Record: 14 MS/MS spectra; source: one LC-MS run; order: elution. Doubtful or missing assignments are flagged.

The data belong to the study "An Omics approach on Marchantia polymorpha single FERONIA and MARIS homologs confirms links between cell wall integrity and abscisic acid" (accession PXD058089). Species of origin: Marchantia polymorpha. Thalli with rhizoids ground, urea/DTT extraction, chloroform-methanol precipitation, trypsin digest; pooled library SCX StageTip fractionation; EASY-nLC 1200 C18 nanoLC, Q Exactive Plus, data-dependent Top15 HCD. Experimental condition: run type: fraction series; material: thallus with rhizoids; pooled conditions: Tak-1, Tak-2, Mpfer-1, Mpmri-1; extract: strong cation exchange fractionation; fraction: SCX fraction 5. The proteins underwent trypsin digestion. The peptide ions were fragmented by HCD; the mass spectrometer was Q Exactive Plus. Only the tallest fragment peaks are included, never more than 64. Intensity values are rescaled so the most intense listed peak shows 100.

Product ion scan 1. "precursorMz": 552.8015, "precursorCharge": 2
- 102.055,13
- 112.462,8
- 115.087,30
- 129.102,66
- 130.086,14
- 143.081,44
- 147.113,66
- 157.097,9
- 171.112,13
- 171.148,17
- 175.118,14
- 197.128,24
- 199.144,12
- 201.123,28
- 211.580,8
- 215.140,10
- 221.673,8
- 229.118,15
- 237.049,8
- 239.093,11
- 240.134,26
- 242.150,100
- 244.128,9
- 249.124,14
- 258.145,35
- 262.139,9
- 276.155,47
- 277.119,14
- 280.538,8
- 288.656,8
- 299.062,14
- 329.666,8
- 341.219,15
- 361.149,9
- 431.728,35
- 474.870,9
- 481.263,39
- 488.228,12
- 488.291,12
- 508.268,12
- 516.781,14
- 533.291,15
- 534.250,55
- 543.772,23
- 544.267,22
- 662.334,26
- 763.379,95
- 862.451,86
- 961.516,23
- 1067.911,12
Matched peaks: 102.055 -> imm(E), 115.087 -> a(2), 129.102 -> y(1)-H2O, 130.086 -> y(1)-NH3, 143.081 -> b(2), 147.113 -> y(1), 171.112 -> int. AV, 171.148 -> int. VV-CO, 199.144 -> int. VV, 201.123 -> int. VT, 242.150 -> b(3), 258.145 -> y(2)-H2O, 276.155 -> y(2), 341.219 -> b(4), 431.728 -> y(7) 2+, 481.263 -> y(8) 2+, 508.268 -> y(9)-NH3 2+, 516.781 -> y(9) 2+, 533.291 -> y(4), 662.334 -> y(5), 763.379 -> y(6), 862.451 -> y(7), 961.516 -> y(8)
Peptide matches:
  AAVVTEKEEK selected as M+1 (confidence 99%)
Explained intensity: 69%
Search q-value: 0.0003
Protein's organism: Marchantia polymorpha

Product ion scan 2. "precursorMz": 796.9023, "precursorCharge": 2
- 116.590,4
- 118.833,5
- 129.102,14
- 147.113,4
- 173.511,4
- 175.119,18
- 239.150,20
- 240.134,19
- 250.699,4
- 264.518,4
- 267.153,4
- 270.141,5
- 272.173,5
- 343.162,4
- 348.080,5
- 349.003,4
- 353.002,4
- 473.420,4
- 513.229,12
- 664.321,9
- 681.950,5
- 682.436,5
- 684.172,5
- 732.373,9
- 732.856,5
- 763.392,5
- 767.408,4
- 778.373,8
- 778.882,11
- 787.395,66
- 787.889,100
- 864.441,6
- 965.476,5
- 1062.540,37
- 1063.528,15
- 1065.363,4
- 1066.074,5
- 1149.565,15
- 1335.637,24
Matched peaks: 175.119 -> y(1), 239.150 -> b(2)-H2O, 240.134 -> b(2)-NH3, 513.229 -> b(5)-NH3, 664.321 -> y(6), 732.373 -> y(14) 2+, 763.392 -> y(7), 787.395 -> p-H2O 2+, 787.889 -> p-NH3 2+, 864.441 -> y(8), 965.476 -> y(9), 1062.540 -> y(10), 1149.565 -> y(11), 1335.637 -> y(13)
Peptide matches:
  QKGESPTTVSSSIDR selected as M+1 (confidence 99%)
Explained intensity: 72%
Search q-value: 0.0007
Protein's organism: Marchantia polymorpha

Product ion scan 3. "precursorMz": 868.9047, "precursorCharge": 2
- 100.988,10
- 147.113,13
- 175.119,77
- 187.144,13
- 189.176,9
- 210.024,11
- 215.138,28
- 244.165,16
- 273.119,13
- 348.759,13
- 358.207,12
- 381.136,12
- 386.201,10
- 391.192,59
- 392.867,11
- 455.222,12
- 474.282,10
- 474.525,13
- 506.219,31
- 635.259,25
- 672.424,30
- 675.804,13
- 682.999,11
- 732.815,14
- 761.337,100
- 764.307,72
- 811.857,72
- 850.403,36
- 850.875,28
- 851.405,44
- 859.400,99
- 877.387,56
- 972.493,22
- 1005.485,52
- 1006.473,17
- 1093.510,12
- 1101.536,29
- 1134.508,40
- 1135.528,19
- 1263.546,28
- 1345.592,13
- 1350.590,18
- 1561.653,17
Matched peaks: 175.119 -> y(1), 187.144 -> a(2), 215.138 -> b(2), 244.165 -> a(3), 273.119 -> y(2)-NH3, 358.207 -> a(4), 386.201 -> b(4), 391.192 -> y(3), 455.222 -> b(5)-H2O, 506.219 -> y(4), 635.259 -> y(5), 675.804 -> y(11) 2+, 732.815 -> y(12) 2+, 761.337 -> y(13) 2+, 764.307 -> y(6), 811.857 -> y(14) 2+, 859.400 -> b(8), 877.387 -> y(7), 972.493 -> b(9), 1005.485 -> y(8), 1101.536 -> b(10), 1134.508 -> y(9), 1263.546 -> y(10), 1345.592 -> b(12), 1350.590 -> y(11), 1561.653 -> b(14)
Peptide matches:
  LTGNSEEKIEEDTDR selected as M+1 (confidence 99%)
Explained intensity: 76%
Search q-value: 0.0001

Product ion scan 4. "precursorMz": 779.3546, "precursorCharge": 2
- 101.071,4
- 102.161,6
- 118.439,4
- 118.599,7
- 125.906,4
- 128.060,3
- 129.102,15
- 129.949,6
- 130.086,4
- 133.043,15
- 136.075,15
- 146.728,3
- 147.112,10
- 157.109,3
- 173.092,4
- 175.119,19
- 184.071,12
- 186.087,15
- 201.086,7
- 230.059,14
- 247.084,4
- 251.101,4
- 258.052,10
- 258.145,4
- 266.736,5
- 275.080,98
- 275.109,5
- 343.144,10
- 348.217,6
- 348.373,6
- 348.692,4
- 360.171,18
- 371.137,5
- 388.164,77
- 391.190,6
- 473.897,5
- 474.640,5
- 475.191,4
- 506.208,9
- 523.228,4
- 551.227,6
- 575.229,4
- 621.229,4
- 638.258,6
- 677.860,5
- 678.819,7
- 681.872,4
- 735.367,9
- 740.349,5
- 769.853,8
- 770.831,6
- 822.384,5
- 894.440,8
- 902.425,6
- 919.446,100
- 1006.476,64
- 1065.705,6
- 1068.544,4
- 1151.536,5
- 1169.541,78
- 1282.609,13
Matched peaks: 133.043 -> a(1), 136.075 -> imm(Y), 157.109 -> y(1)-H2O, 175.119 -> y(1), 247.084 -> a(2), 251.101 -> int. YS, 258.052 -> b(2)-NH3, 258.145 -> int. SGI, 275.080 -> b(2), 360.171 -> a(3), 371.137 -> b(3)-NH3, 388.164 -> b(3), 523.228 -> a(4), 551.227 -> b(4), 621.229 -> b(5)-NH3, 638.258 -> b(5), 735.367 -> y(7), 769.853 -> p-H2O 2+, 902.425 -> y(9)-NH3, 919.446 -> y(9), 1006.476 -> y(10), 1151.536 -> y(11)-H2O, 1169.541 -> y(11)
Peptide matches:
  C(cam)NIYSPSSTSGIDR selected as M+1 (confidence 99%)
Explained intensity: 69%
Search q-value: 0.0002
Protein's organism: Marchantia polymorpha

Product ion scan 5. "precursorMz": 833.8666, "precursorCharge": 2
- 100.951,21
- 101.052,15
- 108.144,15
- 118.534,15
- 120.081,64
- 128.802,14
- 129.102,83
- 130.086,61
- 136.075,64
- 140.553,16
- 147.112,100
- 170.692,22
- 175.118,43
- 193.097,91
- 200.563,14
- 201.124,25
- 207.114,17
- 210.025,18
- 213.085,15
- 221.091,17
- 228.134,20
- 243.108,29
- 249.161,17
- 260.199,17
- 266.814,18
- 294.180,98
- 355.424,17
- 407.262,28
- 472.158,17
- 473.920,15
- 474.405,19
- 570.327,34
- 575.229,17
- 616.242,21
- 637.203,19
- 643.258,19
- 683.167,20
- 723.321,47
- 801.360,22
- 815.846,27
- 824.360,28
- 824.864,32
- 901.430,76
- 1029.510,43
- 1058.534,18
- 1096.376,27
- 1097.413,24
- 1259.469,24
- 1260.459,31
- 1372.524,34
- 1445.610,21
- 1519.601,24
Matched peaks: 120.081 -> imm(F), 129.102 -> y(1)-H2O, 130.086 -> y(1)-NH3, 136.075 -> imm(Y), 147.112 -> y(1), 193.097 -> a(2), 221.091 -> b(2), 294.180 -> y(2), 407.262 -> y(3), 570.327 -> y(4), 637.203 -> b(6), 723.321 -> y(12) 2+, 824.360 -> p-H2O 2+, 824.864 -> p-NH3 2+, 901.430 -> y(7), 1029.510 -> y(8), 1259.469 -> b(11), 1519.601 -> b(13)
Peptide matches:
  GYGDDEKSEDYLFK selected as M+1 (confidence 99%)
Explained intensity: 57%
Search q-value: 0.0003
Protein's organism: Marchantia polymorpha

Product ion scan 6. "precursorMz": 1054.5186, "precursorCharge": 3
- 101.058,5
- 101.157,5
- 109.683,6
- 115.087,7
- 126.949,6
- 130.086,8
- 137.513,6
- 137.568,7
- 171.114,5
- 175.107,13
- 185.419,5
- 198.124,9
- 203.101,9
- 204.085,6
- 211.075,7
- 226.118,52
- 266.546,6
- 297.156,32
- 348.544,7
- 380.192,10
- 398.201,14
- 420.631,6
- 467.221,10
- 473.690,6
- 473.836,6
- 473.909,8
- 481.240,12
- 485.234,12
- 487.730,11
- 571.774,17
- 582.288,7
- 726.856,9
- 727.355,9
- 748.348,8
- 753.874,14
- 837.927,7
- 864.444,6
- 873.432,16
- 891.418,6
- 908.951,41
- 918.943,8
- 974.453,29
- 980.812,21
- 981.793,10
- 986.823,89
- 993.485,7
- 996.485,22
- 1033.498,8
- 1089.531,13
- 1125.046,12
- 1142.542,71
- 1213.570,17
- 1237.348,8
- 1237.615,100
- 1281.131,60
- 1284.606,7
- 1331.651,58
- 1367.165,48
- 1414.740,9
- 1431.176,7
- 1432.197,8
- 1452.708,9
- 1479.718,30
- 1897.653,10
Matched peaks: 175.107 -> a(2), 198.124 -> int. PQ-CO, 203.101 -> b(2), 226.118 -> int. PQ, 297.156 -> int. PQA, 398.201 -> int. TPQA, 481.240 -> b(5)-H2O, 485.234 -> int. PQATS, 487.730 -> y(9) 2+, 571.774 -> y(11) 2+, 582.288 -> b(6)-H2O, 726.856 -> y(15) 2+, 727.355 -> y(15) 2+ M+1, 748.348 -> y(7), 974.453 -> y(9), 986.823 -> y(29) 3+, 996.485 -> y(20) 2+, 1089.531 -> y(21) 2+, 1125.046 -> y(22) 2+, 1142.542 -> y(11), 1213.570 -> y(12), 1237.615 -> y(24) 2+, 1281.131 -> y(25) 2+, 1284.606 -> y(13), 1331.651 -> y(26) 2+, 1367.165 -> y(27) 2+, 1431.176 -> y(28) 2+, 1452.708 -> y(15), 1479.718 -> b(14)
Peptide matches:
  TTPQATSPQAWRPGQTPAAAPAPEAGQETSR selected as M+1 (confidence 99%)
Explained intensity: 72%
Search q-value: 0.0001
Protein's organism: Marchantia polymorpha

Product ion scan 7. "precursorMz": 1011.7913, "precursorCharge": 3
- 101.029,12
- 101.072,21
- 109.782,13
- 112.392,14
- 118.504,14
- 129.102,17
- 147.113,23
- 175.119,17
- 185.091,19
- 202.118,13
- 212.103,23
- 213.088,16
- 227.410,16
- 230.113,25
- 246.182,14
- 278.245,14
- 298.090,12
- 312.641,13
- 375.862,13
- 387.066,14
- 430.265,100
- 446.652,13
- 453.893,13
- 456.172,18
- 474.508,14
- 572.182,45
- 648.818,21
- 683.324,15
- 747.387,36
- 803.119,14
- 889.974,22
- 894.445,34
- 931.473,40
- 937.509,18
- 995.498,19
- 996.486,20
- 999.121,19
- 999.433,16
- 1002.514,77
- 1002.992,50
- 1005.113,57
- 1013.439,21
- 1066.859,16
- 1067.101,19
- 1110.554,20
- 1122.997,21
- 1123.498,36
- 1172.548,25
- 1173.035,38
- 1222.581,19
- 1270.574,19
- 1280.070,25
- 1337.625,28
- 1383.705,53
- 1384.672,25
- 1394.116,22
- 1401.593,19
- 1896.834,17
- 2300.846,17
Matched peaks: 101.072 -> a(1), 129.102 -> y(1)-H2O, 147.113 -> y(1), 185.091 -> int. PS, 202.118 -> a(2), 212.103 -> b(2)-H2O, 213.088 -> b(2)-NH3, 230.113 -> b(2), 246.182 -> y(2), 430.265 -> y(4), 456.172 -> b(4)-H2O, 572.182 -> b(5)-NH3, 747.387 -> y(7), 894.445 -> y(8), 995.498 -> y(9), 1013.439 -> b(9)-NH3, 1123.498 -> y(20) 2+, 1173.035 -> y(21) 2+, 1222.581 -> y(22) 2+, 1270.574 -> y(11), 1280.070 -> y(23) 2+, 1337.625 -> y(24) 2+
Peptide matches:
  QTEDDVVSRPSFASENC(cam)N(deam)TFTSEPSVK selected as M+1 (confidence 70%)
  QTEDDVVSRPSFASEN(deam)C(cam)NTFTSEPSVK selected as M+1 (confidence 20%)
Protein's organism: Marchantia polymorpha

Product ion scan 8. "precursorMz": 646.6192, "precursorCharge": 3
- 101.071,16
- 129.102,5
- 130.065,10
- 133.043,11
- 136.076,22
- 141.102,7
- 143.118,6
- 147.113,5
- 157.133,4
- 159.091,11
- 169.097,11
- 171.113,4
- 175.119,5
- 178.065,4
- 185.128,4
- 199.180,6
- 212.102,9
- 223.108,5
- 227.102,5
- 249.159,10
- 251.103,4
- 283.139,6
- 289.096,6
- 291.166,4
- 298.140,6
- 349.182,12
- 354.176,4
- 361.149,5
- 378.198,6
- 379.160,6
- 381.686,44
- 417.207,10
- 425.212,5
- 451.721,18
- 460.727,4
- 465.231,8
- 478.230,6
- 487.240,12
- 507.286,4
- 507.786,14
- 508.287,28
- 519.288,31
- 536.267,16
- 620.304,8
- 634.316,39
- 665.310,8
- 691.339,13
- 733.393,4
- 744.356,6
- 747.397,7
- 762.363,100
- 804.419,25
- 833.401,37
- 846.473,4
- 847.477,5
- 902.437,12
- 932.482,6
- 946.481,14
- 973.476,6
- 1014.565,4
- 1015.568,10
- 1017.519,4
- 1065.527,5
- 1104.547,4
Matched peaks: 101.071 -> a(2), 133.043 -> imm(C(cam)), 159.091 -> imm(W), 175.119 -> y(1), 349.182 -> y(3), 519.288 -> y(5), 634.316 -> y(6), 747.397 -> y(7), 804.419 -> y(8), 932.482 -> y(9)
Peptide matches:
  AGSNNESWC(cam)QGLDGLSSR (confidence 90%)
Precursor mass error: +1.2 ppm
Explained intensity: 22%
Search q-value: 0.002
Protein's organism: Marchantia polymorpha

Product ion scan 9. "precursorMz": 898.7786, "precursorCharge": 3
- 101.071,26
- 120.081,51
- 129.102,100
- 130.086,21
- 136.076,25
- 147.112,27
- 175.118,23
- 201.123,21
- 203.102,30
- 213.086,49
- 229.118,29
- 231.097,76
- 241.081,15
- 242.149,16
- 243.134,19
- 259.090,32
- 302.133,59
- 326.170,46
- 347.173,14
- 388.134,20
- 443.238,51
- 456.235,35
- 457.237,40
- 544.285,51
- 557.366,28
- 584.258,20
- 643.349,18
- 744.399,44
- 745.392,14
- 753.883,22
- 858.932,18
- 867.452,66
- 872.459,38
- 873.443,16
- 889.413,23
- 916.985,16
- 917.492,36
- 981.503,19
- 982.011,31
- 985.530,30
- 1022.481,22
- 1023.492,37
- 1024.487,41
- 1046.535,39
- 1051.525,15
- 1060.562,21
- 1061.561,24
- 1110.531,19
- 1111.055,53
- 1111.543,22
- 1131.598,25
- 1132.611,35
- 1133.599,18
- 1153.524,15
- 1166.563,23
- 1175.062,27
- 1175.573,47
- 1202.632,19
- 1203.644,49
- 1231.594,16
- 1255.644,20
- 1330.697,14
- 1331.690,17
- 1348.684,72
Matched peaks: 101.071 -> imm(Q), 175.118 -> y(1), 203.102 -> a(2), 213.086 -> b(2)-H2O, 231.097 -> b(2), 326.170 -> b(3)-H2O, 388.134 -> int. EEE, 443.238 -> y(4), 544.285 -> y(5), 584.258 -> b(5)-H2O, 643.349 -> y(6), 744.399 -> y(7), 745.392 -> y(14)-NH3 2+, 753.883 -> y(14) 2+, 858.932 -> y(17)-NH3 2+, 867.452 -> y(17) 2+, 872.459 -> y(8), 916.985 -> y(18) 2+, 917.492 -> y(18) 2+ M+1, 981.503 -> y(19) 2+, 982.011 -> y(19) 2+ M+1, 985.530 -> y(9), 1166.563 -> y(22)-NH3 2+, 1175.062 -> y(22) 2+, 1175.573 -> y(22) 2+ M+1, 1231.594 -> y(23) 2+
Peptide matches:
  ETIEEEEVGAVNHNGVIQTVTPNGR selected as M+2 (confidence 99%)
Explained intensity: 43%
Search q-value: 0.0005
Protein's organism: Marchantia polymorpha

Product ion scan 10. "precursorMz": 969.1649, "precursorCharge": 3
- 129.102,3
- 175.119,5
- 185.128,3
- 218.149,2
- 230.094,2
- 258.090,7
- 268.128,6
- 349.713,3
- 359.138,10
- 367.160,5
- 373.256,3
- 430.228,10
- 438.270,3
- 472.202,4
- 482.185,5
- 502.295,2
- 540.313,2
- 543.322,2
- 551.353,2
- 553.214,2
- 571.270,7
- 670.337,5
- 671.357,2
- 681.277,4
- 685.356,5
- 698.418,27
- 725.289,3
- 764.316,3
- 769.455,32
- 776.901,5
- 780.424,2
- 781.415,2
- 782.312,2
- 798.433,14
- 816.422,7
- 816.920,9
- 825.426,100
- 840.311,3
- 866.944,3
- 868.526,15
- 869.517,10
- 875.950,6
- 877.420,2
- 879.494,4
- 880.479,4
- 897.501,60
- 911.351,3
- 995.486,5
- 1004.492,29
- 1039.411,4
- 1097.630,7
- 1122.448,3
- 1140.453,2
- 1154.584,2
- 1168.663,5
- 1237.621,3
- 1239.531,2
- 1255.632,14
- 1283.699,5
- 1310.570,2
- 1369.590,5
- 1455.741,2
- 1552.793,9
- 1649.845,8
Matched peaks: 175.119 -> y(1), 230.094 -> int. PC(cam)-CO, 258.090 -> int. PC(cam), 349.713 -> y(6) 2+, 359.138 -> int. PC(cam)T, 367.160 -> int. PPGD, 373.256 -> y(3), 472.202 -> int. DQDL, 482.185 -> int. PPGDD, 502.295 -> y(4), 540.313 -> y(10)-H2O 2+, 685.356 -> b(6), 698.418 -> y(6), 769.455 -> y(7), 776.901 -> y(15) 2+, 780.424 -> b(7)-H2O, 798.433 -> b(7), 816.422 -> y(16)-H2O 2+, 816.920 -> y(16)-NH3 2+, 825.426 -> y(16) 2+, 866.944 -> y(17)-H2O 2+, 868.526 -> y(8), 875.950 -> y(17) 2+, 879.494 -> b(8)-H2O, 880.479 -> b(8)-NH3, 897.501 -> b(8), 995.486 -> y(19)-H2O 2+, 1004.492 -> y(19) 2+, 1097.630 -> y(10), 1154.584 -> b(10), 1168.663 -> y(11), 1237.621 -> b(11)-H2O, 1255.632 -> b(11), 1283.699 -> y(12), 1455.741 -> y(14), 1552.793 -> y(15), 1649.845 -> y(16)
Peptide matches:
  VKVDQDLVPC(cam)TPPGDDAQTVAPVEVVR selected as M+1 (confidence 99%)
Explained intensity: 81%
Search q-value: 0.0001
Protein's organism: Marchantia polymorpha

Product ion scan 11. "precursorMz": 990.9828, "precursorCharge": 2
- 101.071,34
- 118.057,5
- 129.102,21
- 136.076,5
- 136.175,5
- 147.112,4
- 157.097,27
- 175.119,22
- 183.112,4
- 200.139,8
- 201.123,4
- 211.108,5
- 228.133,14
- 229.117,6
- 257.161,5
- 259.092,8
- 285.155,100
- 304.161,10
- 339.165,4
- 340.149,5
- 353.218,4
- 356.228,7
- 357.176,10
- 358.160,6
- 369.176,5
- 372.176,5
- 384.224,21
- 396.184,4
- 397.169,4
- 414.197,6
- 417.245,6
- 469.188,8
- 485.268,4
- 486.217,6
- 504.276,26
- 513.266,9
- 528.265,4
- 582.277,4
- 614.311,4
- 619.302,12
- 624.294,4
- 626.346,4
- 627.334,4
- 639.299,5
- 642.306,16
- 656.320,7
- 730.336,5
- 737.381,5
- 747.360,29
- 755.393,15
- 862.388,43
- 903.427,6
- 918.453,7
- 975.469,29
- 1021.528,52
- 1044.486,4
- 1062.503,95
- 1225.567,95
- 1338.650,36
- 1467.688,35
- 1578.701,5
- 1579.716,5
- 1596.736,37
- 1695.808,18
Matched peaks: 101.071 -> imm(Q), 129.102 -> a(2), 136.076 -> imm(Y), 157.097 -> b(2), 175.119 -> y(1), 183.112 -> int. SL-H2O, 200.139 -> int. VQ-CO, 201.123 -> int. SL, 211.108 -> int. VE-H2O, 228.133 -> int. VQ, 229.117 -> int. VE, 257.161 -> a(3), 259.092 -> int. EE, 285.155 -> b(3), 304.161 -> y(2), 339.165 -> int. QVE-H2O, 340.149 -> int. VEE-H2O, 356.228 -> a(4), 357.176 -> int. QVE, 358.160 -> int. VEE, 372.176 -> int. EEL, 384.224 -> b(4), 417.245 -> y(3), 485.268 -> a(5), 486.217 -> int. QVEE, 504.276 -> y(4), 513.266 -> b(5), 614.311 -> a(6), 619.302 -> y(5), 624.294 -> b(6)-H2O, 642.306 -> b(6), 730.336 -> y(6)-NH3, 737.381 -> b(7)-H2O, 747.360 -> y(6), 755.393 -> b(7), 862.388 -> y(7), 903.427 -> y(15)-H2O 2+, 918.453 -> b(8), 975.469 -> y(8), 1044.486 -> y(9)-H2O, 1062.503 -> y(9), 1225.567 -> y(10), 1338.650 -> y(11), 1467.688 -> y(12), 1579.716 -> y(13)-NH3, 1596.736 -> y(13), 1695.808 -> y(14)
Peptide matches:
  GVQVEELYSLDQDSLER selected as M+1 (confidence 99%)
Explained intensity: 87%
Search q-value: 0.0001

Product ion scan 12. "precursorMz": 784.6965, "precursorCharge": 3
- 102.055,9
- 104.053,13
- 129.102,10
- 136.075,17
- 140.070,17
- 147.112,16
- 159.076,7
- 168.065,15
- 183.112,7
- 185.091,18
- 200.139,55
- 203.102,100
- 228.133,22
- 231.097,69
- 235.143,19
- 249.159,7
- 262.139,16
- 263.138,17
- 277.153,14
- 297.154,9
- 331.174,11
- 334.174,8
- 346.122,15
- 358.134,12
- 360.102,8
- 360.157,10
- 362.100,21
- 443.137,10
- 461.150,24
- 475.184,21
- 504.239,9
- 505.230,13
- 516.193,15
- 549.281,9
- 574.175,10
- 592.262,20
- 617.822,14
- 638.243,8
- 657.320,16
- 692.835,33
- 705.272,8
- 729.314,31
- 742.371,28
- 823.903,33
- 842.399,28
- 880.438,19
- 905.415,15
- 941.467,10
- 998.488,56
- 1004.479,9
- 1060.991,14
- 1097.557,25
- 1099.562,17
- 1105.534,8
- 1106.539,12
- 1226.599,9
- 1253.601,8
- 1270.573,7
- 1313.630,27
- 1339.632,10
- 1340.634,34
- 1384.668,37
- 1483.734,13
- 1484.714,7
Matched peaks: 102.055 -> imm(E), 104.053 -> imm(M), 129.102 -> y(1)-H2O, 136.075 -> imm(Y), 147.112 -> y(1), 159.076 -> int. AS, 203.102 -> a(2), 231.097 -> b(2), 235.143 -> int. YV-CO, 249.159 -> int. LY-CO, 262.139 -> y(2), 263.138 -> int. YV, 277.153 -> int. LY, 334.174 -> int. YVA, 346.122 -> b(3), 360.102 -> int. EDD, 360.157 -> int. DML, 362.100 -> int. DDM, 443.137 -> b(4)-H2O, 461.150 -> b(4), 475.184 -> int. DDML, 549.281 -> y(10) 2+, 574.175 -> b(5)-H2O, 657.320 -> y(12) 2+, 692.835 -> y(13) 2+, 705.272 -> b(6), 729.314 -> y(6), 742.371 -> y(14) 2+, 823.903 -> y(15) 2+, 842.399 -> y(7), 880.438 -> y(16) 2+, 941.467 -> y(8), 998.488 -> y(9), 1060.991 -> y(19) 2+, 1097.557 -> y(10), 1226.599 -> y(11), 1313.630 -> y(12), 1384.668 -> y(13), 1483.734 -> y(14)
Peptide matches:
  TEDDMLYVASEVGVLHSNEDK selected as M+1 (confidence 99%)
Explained intensity: 69%
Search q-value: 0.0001
Protein's organism: Marchantia polymorpha

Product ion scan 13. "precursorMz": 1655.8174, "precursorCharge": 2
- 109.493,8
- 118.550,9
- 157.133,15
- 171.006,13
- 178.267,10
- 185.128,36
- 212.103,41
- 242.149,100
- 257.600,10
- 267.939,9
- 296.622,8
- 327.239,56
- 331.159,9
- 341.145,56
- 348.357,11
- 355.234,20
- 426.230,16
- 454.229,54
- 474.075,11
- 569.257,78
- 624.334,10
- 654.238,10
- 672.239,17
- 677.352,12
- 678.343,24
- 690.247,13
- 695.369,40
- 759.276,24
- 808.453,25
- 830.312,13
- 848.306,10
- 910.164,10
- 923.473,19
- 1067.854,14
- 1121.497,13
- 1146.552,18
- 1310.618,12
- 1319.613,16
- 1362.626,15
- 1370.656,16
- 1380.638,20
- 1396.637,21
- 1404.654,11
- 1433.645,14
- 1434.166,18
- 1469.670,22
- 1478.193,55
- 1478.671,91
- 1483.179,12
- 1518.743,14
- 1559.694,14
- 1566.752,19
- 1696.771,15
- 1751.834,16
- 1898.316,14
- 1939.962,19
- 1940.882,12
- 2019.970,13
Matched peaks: 157.133 -> a(2), 185.128 -> b(2), 242.149 -> b(3), 327.239 -> a(4), 331.159 -> int. TSAA, 341.145 -> int. PNE, 355.234 -> b(4), 454.229 -> int. LPNE, 569.257 -> int. PNEID, 677.352 -> b(7)-H2O, 678.343 -> b(7)-NH3, 695.369 -> b(7), 808.453 -> b(8), 923.473 -> b(9), 1121.497 -> y(12), 1469.670 -> y(29)-NH3 2+, 1478.193 -> y(29) 2+, 1566.752 -> b(31)-NH3 2+
Peptide matches:
  ALGLPNEIDGNYLSGVHPELVLASADDETSAAA selected as M+1 (confidence 80%)
  ALGLPNEIDGN(deam)YLSGVHPELVLASADDETSAAA (confidence 5%)
Either deamidation, or the instrument picked a heavier isotope.
Protein's organism: Marchantia polymorpha

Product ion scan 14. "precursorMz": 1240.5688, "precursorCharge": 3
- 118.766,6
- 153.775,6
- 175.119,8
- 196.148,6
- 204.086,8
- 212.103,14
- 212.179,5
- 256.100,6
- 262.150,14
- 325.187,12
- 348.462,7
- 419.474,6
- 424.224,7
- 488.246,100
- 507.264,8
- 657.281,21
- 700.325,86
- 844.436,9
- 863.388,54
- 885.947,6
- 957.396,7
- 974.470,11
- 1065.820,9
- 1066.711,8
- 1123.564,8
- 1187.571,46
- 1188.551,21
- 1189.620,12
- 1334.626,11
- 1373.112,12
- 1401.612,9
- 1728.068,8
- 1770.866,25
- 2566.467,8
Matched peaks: 175.119 -> y(1), 212.103 -> int. NP, 262.150 -> y(2), 325.187 -> int. PNI, 488.246 -> y(4), 657.281 -> b(6), 700.325 -> y(6), 863.388 -> y(7), 957.396 -> b(9)-NH3, 1187.571 -> y(10), 1334.626 -> y(11)
Peptide matches:
  LDANENPYGPPPEVMEALGNM(ox)QFPNIYPDPESR selected as M+2 (confidence 55%)
  LDANENPYGPPPEVM(ox)EALGNMQFPNIYPDPESR selected as M+2 (confidence 25%)
Too few site-determining ions to place the modification firmly.